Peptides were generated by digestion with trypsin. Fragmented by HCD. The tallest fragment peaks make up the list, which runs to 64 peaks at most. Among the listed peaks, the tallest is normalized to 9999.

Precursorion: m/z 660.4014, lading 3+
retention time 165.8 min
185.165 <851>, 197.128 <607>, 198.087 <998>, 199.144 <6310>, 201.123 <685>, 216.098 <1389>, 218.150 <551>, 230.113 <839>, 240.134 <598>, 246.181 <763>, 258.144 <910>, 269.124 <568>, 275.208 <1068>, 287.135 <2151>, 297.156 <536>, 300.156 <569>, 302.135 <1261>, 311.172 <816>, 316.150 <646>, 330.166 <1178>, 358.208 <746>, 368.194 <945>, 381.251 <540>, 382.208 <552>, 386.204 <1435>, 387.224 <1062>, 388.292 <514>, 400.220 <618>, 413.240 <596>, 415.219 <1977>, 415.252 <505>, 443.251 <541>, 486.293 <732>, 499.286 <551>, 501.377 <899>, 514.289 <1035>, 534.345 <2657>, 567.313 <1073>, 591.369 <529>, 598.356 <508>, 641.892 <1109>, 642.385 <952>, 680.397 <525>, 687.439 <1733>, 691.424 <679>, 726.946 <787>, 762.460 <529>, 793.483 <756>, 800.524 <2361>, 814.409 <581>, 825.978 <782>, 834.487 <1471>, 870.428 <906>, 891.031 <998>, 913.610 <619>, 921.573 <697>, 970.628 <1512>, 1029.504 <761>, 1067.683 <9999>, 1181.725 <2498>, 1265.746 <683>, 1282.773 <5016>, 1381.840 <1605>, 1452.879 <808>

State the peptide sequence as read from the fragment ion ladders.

Precursor neutral mass is 1978.182 Da (m/z 660.4014, charge state 3+).

Here is the y series, read from the C-terminus and starting from water plus a proton (19.018):
y2 275.208: +256.190 = maybe K + K
y3 388.292: +113.084 = L/I
y4 501.377: +113.085 = L/I
y? 687.439: +186.062 = a gap, perhaps W, or A + D, or E + G
y? 800.524: +113.085 = L/I
y? 913.610: +113.086 = L/I
y? 970.628: +57.018 = G
y? 1067.683: +97.055 = P
y? 1181.725: +114.042 = N
y? 1282.773: +101.048 = T
y? 1381.840: +99.067 = V
y? 1452.879: +71.039 = A
What remains between the final y ion and the whole peptide (MH+)? 526.31 = an unread stretch

Take a proton (1.007) as the start and read the b series from the N-terminus:
b2 199.144: +198.137 = maybe V + V
b? 598.356: +399.212 = an unread stretch

Between the cleavages of b 199.144 and y 1452.879, by the precursor mass: 328.17 = an unread stretch

Result: {198.137}{328.17}AVTNPGLL{186.062}LL{256.190}, incomplete where a mass is shown. L = Leu or Ile.

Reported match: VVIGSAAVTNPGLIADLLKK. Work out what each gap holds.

- VV: calculated 198.137, observed 198.137
- IGSA: calculated 328.175, observed 328.17
- AD: calculated 186.064, observed 186.062
- KK: calculated 256.190, observed 256.190
Calculated mass 1978.183 Da; observed 1978.182 Da.

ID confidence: 0.99
Marked peaks: 198.087 [TN-H2O internal]; 199.144 [b2]; 201.123 [VT internal]; 216.098 [TN internal]; 230.113 [SAA internal]; 240.134 [IGS-H2O internal]; 258.144 [IGS internal]; 269.124 [NPG internal]; 275.208 [y2]; 287.135 [GSAA internal]; 300.156 [IAD internal]; 381.251 [PGLI internal]; 382.208 [NPGL internal]; 386.204 [AVTN internal]; 388.292 [y3]; 413.240 [LIAD internal]; 501.377 [y4]; 534.345 [y10++]; 567.313 [PGLIAD internal]; 591.369 [y11++]; 598.356 [b7]; 641.892 [y12++]; 687.439 [y6]; 691.424 [y13++]; 726.946 [y14++]; 762.460 [y15++]; 800.524 [y7]; 825.978 [y17-NH3++]; 834.487 [y17++]; 891.031 [y18++]; 913.610 [y8]; 970.628 [y9]; 1067.683 [y10]; 1181.725 [y11]; 1265.746 [y12-NH3]; 1282.773 [y12]; 1381.840 [y13]; 1452.879 [y14]